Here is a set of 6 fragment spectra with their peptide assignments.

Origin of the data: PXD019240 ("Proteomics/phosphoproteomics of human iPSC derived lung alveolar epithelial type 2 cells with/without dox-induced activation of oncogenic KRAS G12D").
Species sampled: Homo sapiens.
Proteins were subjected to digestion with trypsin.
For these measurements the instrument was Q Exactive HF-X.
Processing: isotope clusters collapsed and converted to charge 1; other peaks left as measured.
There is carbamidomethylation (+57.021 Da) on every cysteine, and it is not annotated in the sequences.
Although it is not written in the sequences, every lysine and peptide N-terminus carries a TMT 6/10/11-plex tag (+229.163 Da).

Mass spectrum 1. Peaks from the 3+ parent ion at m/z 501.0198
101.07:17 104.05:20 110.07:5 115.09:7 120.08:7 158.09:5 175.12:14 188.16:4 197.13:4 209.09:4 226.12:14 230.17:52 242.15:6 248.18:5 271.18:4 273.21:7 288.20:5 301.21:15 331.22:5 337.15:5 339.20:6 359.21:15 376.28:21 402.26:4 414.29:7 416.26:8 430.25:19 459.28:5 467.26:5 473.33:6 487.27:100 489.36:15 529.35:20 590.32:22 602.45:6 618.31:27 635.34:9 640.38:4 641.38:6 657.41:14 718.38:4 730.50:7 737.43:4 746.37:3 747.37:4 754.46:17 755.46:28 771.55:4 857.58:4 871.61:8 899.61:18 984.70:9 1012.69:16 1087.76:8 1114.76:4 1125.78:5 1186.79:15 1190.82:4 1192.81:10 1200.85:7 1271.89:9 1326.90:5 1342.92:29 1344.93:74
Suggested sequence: AIKQIIK (highly likely); or AIKQLIK (less likely)
Mass alone cannot separate the I and L versions.
Precursor error: +0.3 ppm; Order not fixed by the main ion series: none
Interpreted peaks (first sequence): 101.07 [immonium Q]; 230.17 [tag ion]; 273.21 [a1]; 301.21 [b1]; 376.28 [y1]; 414.29 [b2]; 489.36 [y2]; 602.45 [y3]; 730.50 [y4]; 771.55 [b3]; 871.61 [a4]; 899.61 [b4]; 984.70 [a5]; 1012.69 [b5]; 1087.76 [y5]; 1125.78 [b6]; 1200.85 [y6]

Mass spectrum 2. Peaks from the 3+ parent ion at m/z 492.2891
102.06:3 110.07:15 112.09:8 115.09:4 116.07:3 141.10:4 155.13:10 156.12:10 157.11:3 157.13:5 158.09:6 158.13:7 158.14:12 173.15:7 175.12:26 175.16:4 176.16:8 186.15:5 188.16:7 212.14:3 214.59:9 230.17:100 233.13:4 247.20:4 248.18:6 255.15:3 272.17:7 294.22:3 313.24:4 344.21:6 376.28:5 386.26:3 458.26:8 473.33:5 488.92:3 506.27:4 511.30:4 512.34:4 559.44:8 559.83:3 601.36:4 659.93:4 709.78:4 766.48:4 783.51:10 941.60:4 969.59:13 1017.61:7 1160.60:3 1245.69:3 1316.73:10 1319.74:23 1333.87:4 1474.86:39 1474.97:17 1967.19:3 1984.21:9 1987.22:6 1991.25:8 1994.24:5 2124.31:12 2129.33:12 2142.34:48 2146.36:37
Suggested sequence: NNPGKPYAR (highly likely)
Precursor error: -0.2 ppm; Order not fixed by the main ion series: P3-K5, P6-A8
Interpreted peaks: 112.09 [immonium R-NH3]; 157.11 [y1-H2O]; 158.09 [y1-NH3]; 175.12 [y1]; 230.17 [tag ion]; 344.21 [b1]; 458.26 [b2]; 506.27 [y4]; 941.60 [a5]; 969.59 [b5]; 1017.61 [y7]; 1474.86 [prec]

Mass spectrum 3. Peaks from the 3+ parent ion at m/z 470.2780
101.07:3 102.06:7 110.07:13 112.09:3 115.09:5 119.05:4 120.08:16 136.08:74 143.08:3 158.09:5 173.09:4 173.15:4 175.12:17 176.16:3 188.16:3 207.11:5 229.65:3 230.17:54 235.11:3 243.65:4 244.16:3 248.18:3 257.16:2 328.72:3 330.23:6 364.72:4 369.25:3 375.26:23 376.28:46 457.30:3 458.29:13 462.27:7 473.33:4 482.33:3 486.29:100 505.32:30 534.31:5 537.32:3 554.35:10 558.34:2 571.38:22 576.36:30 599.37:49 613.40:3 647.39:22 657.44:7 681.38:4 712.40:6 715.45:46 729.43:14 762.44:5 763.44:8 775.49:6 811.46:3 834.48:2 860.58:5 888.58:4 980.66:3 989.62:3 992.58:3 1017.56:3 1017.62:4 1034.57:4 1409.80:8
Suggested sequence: QQIYAAEK (almost certain)
Precursor error: -0.4 ppm; Order not fixed by the main ion series: Q1-Q2
Interpreted peaks: 101.07 [immonium Q]; 102.06 [immonium E]; 115.09 [int AA-CO]; 136.08 [immonium Y]; 143.08 [int AA]; 207.11 [int YA-CO]; 230.17 [tag ion]; 235.11 [int YA]; 244.16 [y2-H2O++]; 330.23 [a1]; 376.28 [y1]; 458.29 [a2]; 486.29 [b2]; 505.32 [y2]; 558.34 [y3-H2O]; 571.38 [a3]; 576.36 [y3]; 599.37 [b3]; 647.39 [y4]; 762.44 [b4]; 1034.57 [y7-NH3]

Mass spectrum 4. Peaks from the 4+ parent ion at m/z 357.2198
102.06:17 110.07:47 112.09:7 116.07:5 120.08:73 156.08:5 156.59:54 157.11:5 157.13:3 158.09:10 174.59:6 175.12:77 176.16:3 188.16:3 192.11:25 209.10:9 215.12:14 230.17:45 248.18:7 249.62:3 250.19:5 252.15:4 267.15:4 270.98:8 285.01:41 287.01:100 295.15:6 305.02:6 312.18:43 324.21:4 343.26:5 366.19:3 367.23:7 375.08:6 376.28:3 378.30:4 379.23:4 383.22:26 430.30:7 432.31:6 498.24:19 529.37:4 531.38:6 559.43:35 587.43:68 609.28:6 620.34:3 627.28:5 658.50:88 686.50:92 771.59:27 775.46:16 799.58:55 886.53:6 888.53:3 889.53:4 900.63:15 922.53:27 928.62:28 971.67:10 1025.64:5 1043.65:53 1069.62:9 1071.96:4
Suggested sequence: KVLEDAHR (almost certain)
Precursor error: -0.3 ppm; Order not fixed by the main ion series: none
Interpreted peaks: 102.06 [immonium E]; 110.07 [immonium H]; 112.09 [immonium R-NH3]; 156.59 [y2++]; 157.11 [y1-H2O]; 158.09 [y1-NH3]; 175.12 [y1]; 192.11 [y3++]; 209.10 [int AH]; 230.17 [tag ion]; 249.62 [y4++]; 295.15 [y2-NH3]; 312.18 [y2]; 366.19 [y3-NH3]; 383.22 [y3]; 498.24 [y4]; 559.43 [a1]; 587.43 [b1]; 609.28 [y5-H2O]; 627.28 [y5]; 658.50 [a2]; 686.50 [b2]; 771.59 [a3]; 799.58 [b3]; 900.63 [a4]; 928.62 [b4]; 1025.64 [b5-H2O]; 1043.65 [b5]

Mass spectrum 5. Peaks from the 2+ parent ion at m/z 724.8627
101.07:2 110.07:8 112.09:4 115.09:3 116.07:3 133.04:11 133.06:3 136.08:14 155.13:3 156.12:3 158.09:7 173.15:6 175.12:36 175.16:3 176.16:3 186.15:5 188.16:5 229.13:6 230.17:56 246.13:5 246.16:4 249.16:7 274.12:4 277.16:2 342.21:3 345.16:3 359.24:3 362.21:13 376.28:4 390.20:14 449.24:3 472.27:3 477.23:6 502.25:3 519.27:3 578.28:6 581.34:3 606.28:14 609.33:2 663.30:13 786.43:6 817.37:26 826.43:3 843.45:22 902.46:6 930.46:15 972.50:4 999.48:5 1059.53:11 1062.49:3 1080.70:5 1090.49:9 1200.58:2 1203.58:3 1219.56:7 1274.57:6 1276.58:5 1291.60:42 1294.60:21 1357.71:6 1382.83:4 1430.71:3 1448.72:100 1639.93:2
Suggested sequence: CSEGPGLCLAR (almost certain)
Precursor error: -0.4 ppm; Order not fixed by the main ion series: P5-G6
Interpreted peaks: 112.09 [immonium R-NH3]; 133.04 [immonium C(cam)]; 158.09 [y1-NH3]; 175.12 [y1]; 229.13 [y2-NH3]; 230.17 [tag ion]; 246.16 [y2]; 342.21 [y3-NH3]; 345.16 [int CLA]; 359.24 [y3]; 362.21 [a1]; 390.20 [b1]; 449.24 [a2]; 477.23 [b2]; 502.25 [y4-NH3]; 519.27 [y4]; 578.28 [a3]; 606.28 [b3]; 663.30 [b4]; 786.43 [y7]; 817.37 [b6]; 826.43 [y8-NH3]; 843.45 [y8]; 902.46 [a7]; 930.46 [b7]; 972.50 [y9]; 1059.53 [y10]; 1062.49 [a8]; 1090.49 [b8]; 1203.58 [b9]; 1448.72 [prec]

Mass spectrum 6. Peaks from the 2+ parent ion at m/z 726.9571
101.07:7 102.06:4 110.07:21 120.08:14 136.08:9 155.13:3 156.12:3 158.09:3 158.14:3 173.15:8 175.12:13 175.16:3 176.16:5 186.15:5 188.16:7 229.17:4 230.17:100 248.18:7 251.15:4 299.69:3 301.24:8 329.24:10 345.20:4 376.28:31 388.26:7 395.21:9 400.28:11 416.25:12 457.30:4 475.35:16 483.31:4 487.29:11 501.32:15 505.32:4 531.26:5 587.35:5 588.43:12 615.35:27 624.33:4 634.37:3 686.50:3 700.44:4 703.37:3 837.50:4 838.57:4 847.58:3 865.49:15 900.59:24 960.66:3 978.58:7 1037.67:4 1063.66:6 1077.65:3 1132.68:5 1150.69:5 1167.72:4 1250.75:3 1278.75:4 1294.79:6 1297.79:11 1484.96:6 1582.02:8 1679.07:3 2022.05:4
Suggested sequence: WAQIHLVK (almost certain)
Precursor error: -1.5 ppm; Order not fixed by the main ion series: I4-H5
Interpreted peaks: 101.07 [immonium Q]; 110.07 [immonium H]; 230.17 [tag ion]; 376.28 [y1]; 388.26 [a1]; 416.25 [b1]; 475.35 [y2]; 487.29 [b2]; 587.35 [a3]; 588.43 [y3]; 615.35 [b3]; 837.50 [a5]; 838.57 [y5]; 865.49 [b5]; 978.58 [b6]; 1037.67 [y7]; 1077.65 [b7]